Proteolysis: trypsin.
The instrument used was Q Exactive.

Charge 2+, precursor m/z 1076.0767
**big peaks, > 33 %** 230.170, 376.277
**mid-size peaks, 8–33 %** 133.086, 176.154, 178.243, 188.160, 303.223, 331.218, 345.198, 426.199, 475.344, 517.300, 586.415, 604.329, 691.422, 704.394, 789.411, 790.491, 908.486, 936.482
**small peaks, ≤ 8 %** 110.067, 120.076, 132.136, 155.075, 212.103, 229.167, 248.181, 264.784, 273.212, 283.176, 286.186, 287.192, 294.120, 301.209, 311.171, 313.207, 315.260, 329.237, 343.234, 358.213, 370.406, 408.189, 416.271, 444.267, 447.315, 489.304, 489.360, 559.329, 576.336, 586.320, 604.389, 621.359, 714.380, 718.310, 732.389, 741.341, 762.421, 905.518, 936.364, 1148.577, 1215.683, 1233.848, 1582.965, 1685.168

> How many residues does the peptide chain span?
It has 16 residues.

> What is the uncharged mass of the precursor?
2150.139 Da, obtained as 2 × (m/z − 1.00728).

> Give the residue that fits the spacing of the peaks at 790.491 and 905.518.
The gap amounts to 115.027; the matching residue is aspartate (D) at residue mass 115.027.

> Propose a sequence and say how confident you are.
* (tmt)-TWSQGFPGGVDVSEVK(tmt)	0.99

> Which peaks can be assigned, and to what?
y1 = 376.277, y2 = 475.344, y3 = 604.389, y4 = 691.422, y5 = 790.491, y6 = 905.518, y10 = 1215.683, b1 = 331.218, b2 = 517.300, b3 = 604.329, b4 = 732.389, b5 = 789.411, b6 = 936.482, b3-H2O = 586.320, b4-H2O = 714.380, a1 = 303.223, a2 = 489.304, a3 = 576.336, a4 = 704.394, a6 = 908.486, int PGG = 212.103, int PGGV = 311.171, int PGGVD = 426.199, cleaved tag = 230.170